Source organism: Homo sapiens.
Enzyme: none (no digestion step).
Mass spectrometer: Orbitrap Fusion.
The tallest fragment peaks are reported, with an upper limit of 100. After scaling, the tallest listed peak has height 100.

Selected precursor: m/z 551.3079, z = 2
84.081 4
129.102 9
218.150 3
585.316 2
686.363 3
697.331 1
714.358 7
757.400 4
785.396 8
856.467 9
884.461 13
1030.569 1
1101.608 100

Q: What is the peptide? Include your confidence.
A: RLWEEAVKA
Match confidence: 99%

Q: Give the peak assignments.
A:
K-NH3 immonium	84.081
y2	218.150
b4	585.316
a5	686.363
b5-NH3	697.331
b5	714.358
a6	757.400
b6	785.396
a7	856.467
b7	884.461
precursor	1101.608

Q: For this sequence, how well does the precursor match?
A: Against the calculated m/z of 551.3062, the error is +3.1 ppm.